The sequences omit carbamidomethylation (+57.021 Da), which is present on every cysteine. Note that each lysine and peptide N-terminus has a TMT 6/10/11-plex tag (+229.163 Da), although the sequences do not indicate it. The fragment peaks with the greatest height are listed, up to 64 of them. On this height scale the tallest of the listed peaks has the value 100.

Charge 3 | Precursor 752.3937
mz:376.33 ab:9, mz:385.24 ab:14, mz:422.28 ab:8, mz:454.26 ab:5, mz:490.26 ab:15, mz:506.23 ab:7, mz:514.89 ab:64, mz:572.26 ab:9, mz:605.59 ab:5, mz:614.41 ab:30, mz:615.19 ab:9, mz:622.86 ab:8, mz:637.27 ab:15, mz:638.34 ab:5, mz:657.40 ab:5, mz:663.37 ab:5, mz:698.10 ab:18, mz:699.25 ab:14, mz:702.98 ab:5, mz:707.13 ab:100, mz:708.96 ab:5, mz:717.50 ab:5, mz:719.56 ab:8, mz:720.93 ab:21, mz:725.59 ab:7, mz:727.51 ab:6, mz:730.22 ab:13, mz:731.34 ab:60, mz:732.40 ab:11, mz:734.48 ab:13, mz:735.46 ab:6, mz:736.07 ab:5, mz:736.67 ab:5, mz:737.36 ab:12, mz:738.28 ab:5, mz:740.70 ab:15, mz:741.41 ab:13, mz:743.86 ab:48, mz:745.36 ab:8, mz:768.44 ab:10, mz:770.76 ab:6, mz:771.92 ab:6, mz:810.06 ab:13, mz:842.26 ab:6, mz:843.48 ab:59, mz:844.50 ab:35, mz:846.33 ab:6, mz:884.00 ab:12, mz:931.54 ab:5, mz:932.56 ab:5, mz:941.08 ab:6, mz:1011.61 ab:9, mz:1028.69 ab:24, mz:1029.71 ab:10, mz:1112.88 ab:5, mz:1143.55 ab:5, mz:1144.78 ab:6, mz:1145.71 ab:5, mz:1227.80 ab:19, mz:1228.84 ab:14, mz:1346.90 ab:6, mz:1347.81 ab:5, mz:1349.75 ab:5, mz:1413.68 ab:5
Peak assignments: 376.33 is y1, 490.26 is y2, 637.27 is y3, 768.44 is y4, 1028.69 is y6, 514.89 is y6(2+), 1143.55 is y7, 572.26 is y7(2+), 622.86 is y8(2+), 707.13 is y10(2+), 454.26 is b2, 730.22 is b4, 843.48 is b5, 422.28 is b5(2+), 1011.61 is b7, 506.23 is b7(2+), 1227.80 is b9, 614.41 is b9(2+), 810.06 is b12(2+), 698.10 is y10-H2O(2+), 638.34 is y3 iso1, 844.50 is b5 iso1, 1029.71 is y6 iso1, 1228.84 is b9 iso1
Suggested sequence: SHLYIPATDPYMM(ox)NK [confident, 98%]
Modifications: oxidation on M13
Elemental formula: C96[13C]8H161N21[15N]2O28S2
Calculated monoisotopic mass: 2254.1532 Da
Precursor error: +2.7 ppm
Share of listed intensity explained: 56%
Cleavages seen: 10 of 14
Measured neutral mass: 2254.159 Da
Order not fixed by the main ion series: S1-H2, L3-Y4, P6-A7, P10-Y11

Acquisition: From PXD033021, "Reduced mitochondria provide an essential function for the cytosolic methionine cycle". Taxonomy: Paratrimastix pyriformis. Sample conditions: material: cells; tmt channels: differential centrifugation subcellular fractions (LOPIT). Proteins were digested with trypsin. Fragmentation was carried out by CID, with Orbitrap Fusion as the instrument. The fragment scans are low resolution (about ±0.5 m/z).